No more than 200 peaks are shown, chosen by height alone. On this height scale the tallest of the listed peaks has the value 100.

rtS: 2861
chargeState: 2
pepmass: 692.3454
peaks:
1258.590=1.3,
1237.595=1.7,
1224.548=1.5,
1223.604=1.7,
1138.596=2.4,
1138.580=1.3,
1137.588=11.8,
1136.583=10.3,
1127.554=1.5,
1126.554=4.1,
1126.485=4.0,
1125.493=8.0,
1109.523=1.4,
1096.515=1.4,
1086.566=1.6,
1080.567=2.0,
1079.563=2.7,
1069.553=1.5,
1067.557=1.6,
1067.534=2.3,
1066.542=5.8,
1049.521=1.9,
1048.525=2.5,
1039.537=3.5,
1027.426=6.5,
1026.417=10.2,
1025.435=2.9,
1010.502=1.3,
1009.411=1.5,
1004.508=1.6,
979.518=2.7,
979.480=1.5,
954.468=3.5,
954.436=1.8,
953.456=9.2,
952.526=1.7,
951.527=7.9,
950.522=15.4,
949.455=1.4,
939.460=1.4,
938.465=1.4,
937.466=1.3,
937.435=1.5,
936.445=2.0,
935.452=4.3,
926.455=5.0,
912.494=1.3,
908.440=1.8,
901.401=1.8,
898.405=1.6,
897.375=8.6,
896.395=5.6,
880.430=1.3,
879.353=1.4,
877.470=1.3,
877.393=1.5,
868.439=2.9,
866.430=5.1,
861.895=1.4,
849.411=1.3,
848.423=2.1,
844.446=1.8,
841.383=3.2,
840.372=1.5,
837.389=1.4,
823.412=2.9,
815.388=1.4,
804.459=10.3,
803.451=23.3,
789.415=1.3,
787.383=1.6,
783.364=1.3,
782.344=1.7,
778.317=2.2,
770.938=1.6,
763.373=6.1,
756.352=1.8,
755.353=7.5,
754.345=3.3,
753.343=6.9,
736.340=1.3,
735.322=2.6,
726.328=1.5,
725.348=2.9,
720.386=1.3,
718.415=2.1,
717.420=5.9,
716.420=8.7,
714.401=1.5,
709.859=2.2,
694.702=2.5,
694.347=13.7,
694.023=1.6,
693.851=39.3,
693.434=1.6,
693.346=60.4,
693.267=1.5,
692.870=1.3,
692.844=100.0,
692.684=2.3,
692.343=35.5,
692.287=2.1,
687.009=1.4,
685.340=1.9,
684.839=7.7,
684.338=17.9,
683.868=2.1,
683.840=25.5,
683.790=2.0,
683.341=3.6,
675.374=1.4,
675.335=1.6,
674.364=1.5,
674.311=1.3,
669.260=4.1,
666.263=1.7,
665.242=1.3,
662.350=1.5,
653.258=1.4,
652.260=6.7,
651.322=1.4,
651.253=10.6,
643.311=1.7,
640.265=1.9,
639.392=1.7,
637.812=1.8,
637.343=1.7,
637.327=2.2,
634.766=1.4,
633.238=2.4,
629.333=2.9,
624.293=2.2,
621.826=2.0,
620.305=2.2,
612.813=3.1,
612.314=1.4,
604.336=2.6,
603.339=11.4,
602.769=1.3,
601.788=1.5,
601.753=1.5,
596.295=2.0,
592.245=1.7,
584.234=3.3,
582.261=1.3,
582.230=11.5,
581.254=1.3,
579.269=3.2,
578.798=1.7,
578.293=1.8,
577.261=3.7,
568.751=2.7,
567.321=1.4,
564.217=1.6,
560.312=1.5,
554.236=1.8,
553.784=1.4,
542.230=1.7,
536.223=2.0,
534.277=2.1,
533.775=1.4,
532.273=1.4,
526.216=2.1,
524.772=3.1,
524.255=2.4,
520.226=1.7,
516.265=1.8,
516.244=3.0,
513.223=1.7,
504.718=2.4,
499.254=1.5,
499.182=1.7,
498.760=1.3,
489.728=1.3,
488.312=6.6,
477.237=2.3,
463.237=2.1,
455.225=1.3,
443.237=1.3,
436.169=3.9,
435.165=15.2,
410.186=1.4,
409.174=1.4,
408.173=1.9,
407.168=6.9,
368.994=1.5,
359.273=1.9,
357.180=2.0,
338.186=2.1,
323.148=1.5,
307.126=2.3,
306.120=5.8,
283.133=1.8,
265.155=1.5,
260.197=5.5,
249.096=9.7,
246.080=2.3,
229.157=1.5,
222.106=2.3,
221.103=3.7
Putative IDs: none found

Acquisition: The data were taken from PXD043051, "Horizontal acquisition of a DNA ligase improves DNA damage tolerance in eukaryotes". Sample: Adineta vaga. The proteins had been digested by trypsin. The mass spectrometer used for acquisition was timsTOF Pro.